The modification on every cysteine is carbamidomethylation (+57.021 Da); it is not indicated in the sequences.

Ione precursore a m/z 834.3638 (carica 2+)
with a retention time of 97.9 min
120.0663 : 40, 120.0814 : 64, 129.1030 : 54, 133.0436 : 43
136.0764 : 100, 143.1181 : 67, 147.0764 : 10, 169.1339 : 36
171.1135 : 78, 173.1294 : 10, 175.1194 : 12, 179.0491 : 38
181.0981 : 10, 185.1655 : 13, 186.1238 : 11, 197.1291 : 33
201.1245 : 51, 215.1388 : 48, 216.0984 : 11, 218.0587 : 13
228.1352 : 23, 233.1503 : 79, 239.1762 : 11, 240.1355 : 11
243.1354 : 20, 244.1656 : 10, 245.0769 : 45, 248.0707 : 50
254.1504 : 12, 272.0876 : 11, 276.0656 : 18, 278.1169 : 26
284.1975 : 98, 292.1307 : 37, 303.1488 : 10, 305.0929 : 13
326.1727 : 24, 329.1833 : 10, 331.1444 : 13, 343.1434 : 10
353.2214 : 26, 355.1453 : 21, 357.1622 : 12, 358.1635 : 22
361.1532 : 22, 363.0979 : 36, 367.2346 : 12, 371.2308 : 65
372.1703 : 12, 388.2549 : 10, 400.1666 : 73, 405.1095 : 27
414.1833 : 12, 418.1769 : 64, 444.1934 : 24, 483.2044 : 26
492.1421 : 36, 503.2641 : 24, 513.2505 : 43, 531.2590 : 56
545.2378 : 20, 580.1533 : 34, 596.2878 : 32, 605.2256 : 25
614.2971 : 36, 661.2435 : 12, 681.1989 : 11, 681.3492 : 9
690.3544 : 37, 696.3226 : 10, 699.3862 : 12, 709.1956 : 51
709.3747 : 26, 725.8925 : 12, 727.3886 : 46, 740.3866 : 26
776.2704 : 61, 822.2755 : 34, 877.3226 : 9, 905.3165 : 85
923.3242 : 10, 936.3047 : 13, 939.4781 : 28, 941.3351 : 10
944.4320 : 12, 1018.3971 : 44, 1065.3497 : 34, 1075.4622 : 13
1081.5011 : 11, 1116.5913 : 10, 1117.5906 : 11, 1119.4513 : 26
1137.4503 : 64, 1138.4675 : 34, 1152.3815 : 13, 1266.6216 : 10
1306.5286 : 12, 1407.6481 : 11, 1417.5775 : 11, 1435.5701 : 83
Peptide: GIISCPVGCSCDELT (99%)
Error: +7.8 ppm
Explained intensity: 41%
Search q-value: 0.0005
Protein match: Beta-hexosaminidase (NEMVEDRAFT_v1g248668, A7T3N0)
Taxon: Nematostella vectensis
Neutral mass: 1666.713 Da
Order not fixed by the main ion series: G1-I2, P6-V7, G8-C9, S10-D12
Peak annotations: 120.07 -> y1, 133.04 -> imm(C(cam)), 143.12 -> a2, 171.11 -> b2, 215.14 -> y2-H2O, 233.15 -> y2, 254.15 -> internal PVG, 284.20 -> b3, 305.09 -> internal GCS, 343.14 -> internal ISC-H2O, 353.22 -> b4-H2O, 357.16 -> internal CPV, 358.16 -> internal DEL, 361.15 -> internal ISC, 363.10 -> internal SCD, 371.23 -> b4, 405.11 -> internal CDE, 414.18 -> internal CPVG, 444.19 -> internal SCPV, 492.14 -> internal SCDE, 503.26 -> a5, 513.25 -> b5-H2O, 531.26 -> b5, 661.24 -> internal PVGCSC, 699.39 -> a7, 709.37 -> b7-H2O, 727.39 -> b7, 923.32 -> y8-H2O, 941.34 -> y8, 944.43 -> b9, 1119.45 -> y10-H2O, 1137.45 -> y10, 1306.53 -> b12, 1435.57 -> b13

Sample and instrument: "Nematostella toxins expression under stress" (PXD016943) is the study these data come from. Source species: Nematostella vectensis. The sample: material: whole polyps (3 females pooled); strain: North Carolina population; treatment: control (20 °C, normal conditions). The digestion used trypsin. Spectra were acquired by HCD fragmentation; the instrument was Q Exactive.